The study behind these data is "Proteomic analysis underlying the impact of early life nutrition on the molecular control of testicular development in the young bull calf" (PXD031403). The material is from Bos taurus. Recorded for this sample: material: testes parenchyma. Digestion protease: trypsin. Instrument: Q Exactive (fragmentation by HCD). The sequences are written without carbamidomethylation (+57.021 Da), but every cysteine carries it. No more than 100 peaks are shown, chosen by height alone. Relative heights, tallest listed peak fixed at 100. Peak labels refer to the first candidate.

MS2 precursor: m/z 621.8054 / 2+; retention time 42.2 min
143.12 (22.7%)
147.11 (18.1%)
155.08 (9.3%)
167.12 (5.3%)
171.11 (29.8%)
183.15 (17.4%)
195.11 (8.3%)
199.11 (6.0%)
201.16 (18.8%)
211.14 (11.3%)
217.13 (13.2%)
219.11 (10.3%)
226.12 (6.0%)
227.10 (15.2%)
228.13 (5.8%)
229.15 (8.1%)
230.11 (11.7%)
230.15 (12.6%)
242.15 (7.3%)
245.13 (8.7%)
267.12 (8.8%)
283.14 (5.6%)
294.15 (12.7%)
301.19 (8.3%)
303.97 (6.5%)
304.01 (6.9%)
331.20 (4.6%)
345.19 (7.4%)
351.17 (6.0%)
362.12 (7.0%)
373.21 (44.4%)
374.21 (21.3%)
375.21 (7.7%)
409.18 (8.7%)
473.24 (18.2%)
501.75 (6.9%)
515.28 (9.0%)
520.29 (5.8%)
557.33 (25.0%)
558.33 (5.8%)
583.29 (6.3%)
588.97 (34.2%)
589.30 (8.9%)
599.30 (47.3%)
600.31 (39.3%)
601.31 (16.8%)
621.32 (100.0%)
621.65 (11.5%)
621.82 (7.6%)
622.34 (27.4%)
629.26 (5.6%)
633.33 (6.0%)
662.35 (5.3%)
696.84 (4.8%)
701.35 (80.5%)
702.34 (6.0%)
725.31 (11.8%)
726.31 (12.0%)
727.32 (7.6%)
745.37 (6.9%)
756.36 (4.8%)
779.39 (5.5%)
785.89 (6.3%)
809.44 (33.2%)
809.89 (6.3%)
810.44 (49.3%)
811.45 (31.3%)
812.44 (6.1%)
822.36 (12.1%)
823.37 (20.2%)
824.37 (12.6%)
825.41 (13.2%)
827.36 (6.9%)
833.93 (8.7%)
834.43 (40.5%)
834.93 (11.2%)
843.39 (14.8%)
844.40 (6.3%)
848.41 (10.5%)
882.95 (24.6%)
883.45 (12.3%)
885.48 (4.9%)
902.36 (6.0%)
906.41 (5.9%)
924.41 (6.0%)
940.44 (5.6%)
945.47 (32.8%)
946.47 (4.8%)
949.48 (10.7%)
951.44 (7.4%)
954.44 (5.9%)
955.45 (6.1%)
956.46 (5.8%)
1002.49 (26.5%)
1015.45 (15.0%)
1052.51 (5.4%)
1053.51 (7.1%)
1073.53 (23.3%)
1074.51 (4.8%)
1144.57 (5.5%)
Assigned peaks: 143.12 a(2), 147.11 y(1), 171.11 b(2), 230.15 y(2)-CH4SO, 294.15 y(2), 621.32 y(5)-CH4SO, 756.36 y(6), 779.39 y(7)-CH4SO, 843.39 y(7), 844.40 y(7) M+1
Proposed sequence: GITQSALDYM(ox)K (0.90)
Error: +0.0 ppm; Explained intensity: 16%; Cleavages seen: 5 of 10; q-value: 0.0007
Probably mixed in: VAAGPFPSTDGPK (2+), giving 242.15 b(3), 301.19 y(3), 701.35 y(7), 848.41 y(8), 945.47 y(9), 1002.49 y(10), 1073.53 y(11), 1144.57 y(12)